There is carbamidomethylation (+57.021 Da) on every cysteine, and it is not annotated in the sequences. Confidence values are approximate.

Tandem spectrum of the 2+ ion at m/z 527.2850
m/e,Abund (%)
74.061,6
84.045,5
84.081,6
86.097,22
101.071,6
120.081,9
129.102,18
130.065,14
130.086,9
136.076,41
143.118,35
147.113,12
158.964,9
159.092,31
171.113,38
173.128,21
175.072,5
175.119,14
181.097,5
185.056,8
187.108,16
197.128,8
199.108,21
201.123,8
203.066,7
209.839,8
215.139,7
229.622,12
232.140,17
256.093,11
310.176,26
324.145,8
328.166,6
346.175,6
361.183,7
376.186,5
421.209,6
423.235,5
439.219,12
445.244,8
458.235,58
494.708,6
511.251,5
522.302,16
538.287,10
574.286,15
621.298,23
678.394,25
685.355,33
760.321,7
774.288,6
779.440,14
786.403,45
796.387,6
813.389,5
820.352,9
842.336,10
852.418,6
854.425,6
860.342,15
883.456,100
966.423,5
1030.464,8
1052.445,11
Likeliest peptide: VAPTFVEYK [99%]
Mods: none; Chemical formula: C51H76N10O14; Theoretical neutral mass: 1052.5542 Da; Intensity explained: 47%; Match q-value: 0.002; Taxon: Nitrososphaera viennensis; Peptide ends: one end was not made by the enzyme; Order not shown by the fragments: V1-A2
Labelled peaks: 74.061: imm. T; 84.045: imm. E-H2O; 84.081: imm. K-NH3; 120.081: imm. F; 129.102: y1-H2O+; 130.086: y1-NH3+; 136.076: imm. Y; 143.118: a2+; 147.113: y1+; 171.113: b2+; 310.176: y2+; 328.166: int PTF-H2O; 346.175: int PTF; 376.186: int FVE; 421.209: y3-H2O+; 439.219: y3+; 445.244: int PTFV; 538.287: y4+; 574.286: int PTFVE; 685.355: y5+; 786.403: y6+; 883.456: y7+

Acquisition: This sample is of Nitrososphaera viennensis EN76 origin. Sample conditions: strain: EN76; material: membrane fraction; medium: freshwater medium with ammonium chloride and pyruvate; setting: continuous bioreactor culture; extract: n-dodecyl-beta-D-maltoside solubilised membrane proteins, gel bands. The protease used was trypsin. Acquired on Q Exactive HF. The peak lists were processed by MaxQuant, which moves fragments of known charge to their 1+ m/z.